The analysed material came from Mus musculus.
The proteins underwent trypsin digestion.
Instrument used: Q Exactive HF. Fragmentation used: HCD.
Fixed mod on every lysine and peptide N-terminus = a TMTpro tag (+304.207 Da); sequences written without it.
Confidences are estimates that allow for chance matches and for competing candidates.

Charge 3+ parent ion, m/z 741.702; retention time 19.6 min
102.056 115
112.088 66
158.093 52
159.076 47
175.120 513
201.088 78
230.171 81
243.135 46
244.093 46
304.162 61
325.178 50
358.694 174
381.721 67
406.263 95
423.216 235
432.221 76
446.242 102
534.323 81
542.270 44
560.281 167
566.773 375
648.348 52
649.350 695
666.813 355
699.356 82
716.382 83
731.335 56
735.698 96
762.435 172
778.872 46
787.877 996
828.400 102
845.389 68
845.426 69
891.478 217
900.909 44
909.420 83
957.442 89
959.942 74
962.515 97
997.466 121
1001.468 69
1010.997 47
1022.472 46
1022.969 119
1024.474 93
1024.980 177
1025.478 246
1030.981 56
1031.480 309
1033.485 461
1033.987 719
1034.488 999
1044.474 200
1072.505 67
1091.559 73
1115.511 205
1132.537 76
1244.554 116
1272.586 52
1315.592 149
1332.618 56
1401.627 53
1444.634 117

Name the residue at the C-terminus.
Arginine [R].

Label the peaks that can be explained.
ion	m/z
y1	175.12
y2	304.16
y3	432.22
y4	560.28
y5	716.38
y5++	358.69
y6	845.43
y6++	423.22
y9	1132.54
y9++	566.77
y11	1332.62
y11++	666.81
y12++	731.34
y13++	787.88
y14++	845.39
y15++	909.42
b1	406.26
b2	534.32
b3	649.35
b4	762.44
b5	891.48
b6	962.52
b7	1091.56
y1-NH3	158.09
y4-H2O	542.27
y5-NH3	699.36
y6-NH3	828.40
y7-NH3	957.44
y8-NH3	1044.47
y9-NH3	1115.51
y10-NH3	1244.55
y11-NH3	1315.59
y12-NH3	1444.63
y13-H2O++	778.87
y15-NH3++	900.91
precursor-H2O+++	735.70
AS internal	159.08
EA internal	201.09
IE internal	243.14
QD internal	244.09
Imm-E	102.06
Imm-R-NH3	112.09

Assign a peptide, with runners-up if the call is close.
{"TQDIEAEASEERQQER": "99%"}

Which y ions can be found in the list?
y1, y2, y3, y4, y5, y6, y9, y11, y12, y13, y14 and y15.

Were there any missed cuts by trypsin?
1 altogether: after R12.

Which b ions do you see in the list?
b1, b2, b3, b4, b5, b6 and b7.